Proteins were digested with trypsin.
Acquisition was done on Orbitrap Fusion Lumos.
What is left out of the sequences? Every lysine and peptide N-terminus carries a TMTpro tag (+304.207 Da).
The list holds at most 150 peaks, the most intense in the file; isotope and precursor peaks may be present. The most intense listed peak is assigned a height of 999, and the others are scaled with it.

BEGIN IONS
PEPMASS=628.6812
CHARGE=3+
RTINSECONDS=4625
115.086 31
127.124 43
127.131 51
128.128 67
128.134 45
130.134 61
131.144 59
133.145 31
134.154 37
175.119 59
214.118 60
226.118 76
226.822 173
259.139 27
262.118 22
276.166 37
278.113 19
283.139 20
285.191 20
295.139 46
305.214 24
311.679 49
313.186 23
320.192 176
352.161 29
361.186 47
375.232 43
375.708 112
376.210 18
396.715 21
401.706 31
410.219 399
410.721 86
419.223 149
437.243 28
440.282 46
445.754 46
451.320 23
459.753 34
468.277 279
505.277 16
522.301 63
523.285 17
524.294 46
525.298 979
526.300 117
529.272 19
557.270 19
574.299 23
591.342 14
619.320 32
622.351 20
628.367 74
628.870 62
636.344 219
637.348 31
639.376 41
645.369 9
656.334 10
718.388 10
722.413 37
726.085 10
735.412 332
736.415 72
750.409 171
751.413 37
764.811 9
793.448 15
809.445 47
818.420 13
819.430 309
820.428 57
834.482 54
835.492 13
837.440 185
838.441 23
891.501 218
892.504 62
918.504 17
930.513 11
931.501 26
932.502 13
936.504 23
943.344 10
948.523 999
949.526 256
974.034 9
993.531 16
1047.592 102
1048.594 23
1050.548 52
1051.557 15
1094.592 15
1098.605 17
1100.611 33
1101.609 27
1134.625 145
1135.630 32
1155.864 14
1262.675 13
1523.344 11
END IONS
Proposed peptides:
1. YGPQSVGGVVNFVTR (0.99)
Modified residues: only the fixed ones
Molecular formula: C79[13C]7H135N21[15N]2O24
Cleavages seen: 14 of 14
Order not fixed by the main ion series: none
Fragment assignments: 127.124 [reporter] | 127.131 [reporter] | 128.128 [reporter] | 128.134 [reporter] | 130.134 [reporter] | 131.144 [reporter] | 133.145 [reporter] | 134.154 [reporter] | 175.119 [y1] | 214.118 [int(VN)] | 226.118 [int(PQ)] | 259.139 [y2-NH3] | 262.118 [int(NF)] | 276.166 [y2] | 283.139 [int(GPQ)] | 305.214 [cleaved tag] | 313.186 [int(VVN)] | 361.186 [int(VNF)] | 375.232 [y3] | 440.282 [a1] | 468.277 [b1] | 505.277 [y4-NH3] | 522.301 [y4] | 524.294 [y10++] | 525.298 [b2] | 526.300 [b2 isotope] | 619.320 [y5-NH3] | 622.351 [b3] | 636.344 [y5] | 637.348 [y5 isotope] | 718.388 [y6-NH3] | 722.413 [a4] | 735.412 [y6] | 736.415 [y6 isotope] | 750.409 [b4] | 751.413 [b4 isotope] | 809.445 [a5] | 819.430 [b5-H2O] | 820.428 [b5-H2O isotope] | 834.482 [y7] | 835.492 [y7 isotope] | 837.440 [b5] | 838.441 [b5 isotope] | 891.501 [y8] | 892.504 [y8 isotope] | 918.504 [b6-H2O] | 930.513 [y9-H2O] | 931.501 [y9-NH3] | 932.502 [y9-NH3 isotope] | 936.504 [b6] | 948.523 [y9] | 949.526 [y9 isotope] | 993.531 [b7] | 1047.592 [y10] | 1048.594 [y10 isotope] | 1050.548 [b8] | 1051.557 [b8 isotope] | 1134.625 [y11] | 1135.630 [y11 isotope] | 1262.675 [y12]